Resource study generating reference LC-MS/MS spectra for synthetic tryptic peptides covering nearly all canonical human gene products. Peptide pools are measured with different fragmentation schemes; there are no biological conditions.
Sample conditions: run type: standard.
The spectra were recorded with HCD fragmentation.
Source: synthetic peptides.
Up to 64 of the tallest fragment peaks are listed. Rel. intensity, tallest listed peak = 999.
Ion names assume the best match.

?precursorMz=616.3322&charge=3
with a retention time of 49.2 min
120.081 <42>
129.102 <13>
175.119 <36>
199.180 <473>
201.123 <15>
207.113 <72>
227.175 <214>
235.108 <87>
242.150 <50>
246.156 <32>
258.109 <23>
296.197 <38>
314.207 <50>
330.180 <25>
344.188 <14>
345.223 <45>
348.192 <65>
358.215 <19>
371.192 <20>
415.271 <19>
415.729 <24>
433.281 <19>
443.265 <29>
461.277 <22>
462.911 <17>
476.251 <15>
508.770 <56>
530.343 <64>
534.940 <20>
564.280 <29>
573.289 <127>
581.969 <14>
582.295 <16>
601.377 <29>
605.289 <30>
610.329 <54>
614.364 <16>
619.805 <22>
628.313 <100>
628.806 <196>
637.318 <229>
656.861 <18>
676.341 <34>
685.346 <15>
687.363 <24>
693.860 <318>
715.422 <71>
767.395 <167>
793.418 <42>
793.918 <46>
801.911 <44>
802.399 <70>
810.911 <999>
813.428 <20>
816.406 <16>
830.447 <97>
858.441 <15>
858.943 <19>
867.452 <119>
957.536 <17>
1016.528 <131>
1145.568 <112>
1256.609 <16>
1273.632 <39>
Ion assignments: 175.119: y1+ +R, 246.156: y2+ +A, 345.223: y3+ +V, 530.343: y5+ +GK, 601.377: y6+ +A, 715.422: y7+ +N, 358.215: y7++, 830.447: y8+ +D, 415.729: y8++, 1016.528: y9+ +W, 508.770: y9++, 1145.568: y10+ +E, 573.289: y10++, 1273.632: y11+ +Q, 637.318: y11++, 693.860: y12++ +L, 767.395: y13++ +F, 810.911: y14++ +S, 867.452: y15++ +L, 227.175: b2+ +LL, 314.207: b3+ +S, 461.277: b4+ +F, 813.428: y8-NH3+, 564.280: y10-H2O++, 1256.609: y11-NH3+, 628.313: y11-H2O++, 628.806: y11-NH3++, 685.346: y12-NH3++, 801.911: y14-H2O++, 802.399: y14-NH3++, 858.441: y15-H2O++, 858.943: y15-NH3++, 296.197: b3-H2O+, 443.265: b4-H2O+, 199.180: a2+, 433.281: a4+, 610.329: prec-H2O+++, 201.123: internal LS, 207.113: internal SF-CO, 235.108: internal SF, 242.150: internal LQ, 258.109: internal QE, 330.180: internal LSF-H2O, 348.192: internal LSF, 371.192: internal LQE, 476.251: internal SFLQ, 120.081: Imm-F
Assignment: LLSFLQEWDNAGKVAR
Assignment confidence: confident
Modified residues: none
Chemical formula: C84H131N23O24
Monoisotopic mass: 1845.9737 Da
Matched intensity: 92%
Cleavages seen: 14 of 15
Residues the ladder does not order: G12-K13